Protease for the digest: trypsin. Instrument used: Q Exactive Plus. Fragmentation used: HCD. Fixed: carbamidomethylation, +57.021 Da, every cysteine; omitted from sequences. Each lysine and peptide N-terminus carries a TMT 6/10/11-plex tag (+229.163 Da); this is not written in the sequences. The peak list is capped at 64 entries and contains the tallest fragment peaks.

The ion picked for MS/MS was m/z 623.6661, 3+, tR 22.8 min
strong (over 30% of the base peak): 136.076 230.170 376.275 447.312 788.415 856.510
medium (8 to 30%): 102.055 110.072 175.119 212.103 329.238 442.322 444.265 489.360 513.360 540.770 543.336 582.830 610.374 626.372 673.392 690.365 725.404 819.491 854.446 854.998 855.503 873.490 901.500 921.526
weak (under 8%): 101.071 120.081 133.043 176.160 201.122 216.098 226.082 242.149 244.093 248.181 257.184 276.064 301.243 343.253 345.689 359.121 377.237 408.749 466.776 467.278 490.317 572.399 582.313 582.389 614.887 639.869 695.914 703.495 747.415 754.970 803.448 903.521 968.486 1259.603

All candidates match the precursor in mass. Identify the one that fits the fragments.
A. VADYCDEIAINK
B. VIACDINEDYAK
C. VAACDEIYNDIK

Choice B, VIACDINEDYAK.

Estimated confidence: secure
What each peak is: 788.415 b5, 376.275 y1, 230.170 cleaved tag, 447.312 y2, 136.076 Y immonium, 610.374 y3, 442.322 b2, 513.360 b3, 329.238 b1, 725.404 y4, 901.500 b6, 673.392 b4, 854.446 y5, 102.055 E immonium, 244.093 internal NE, 301.243 a1, 133.043 C(cam) immonium, 226.082 internal NE-H2O, 1259.603 b9, 359.121 internal NED, 968.486 y6, 276.064 internal CD, 216.098 internal NE-CO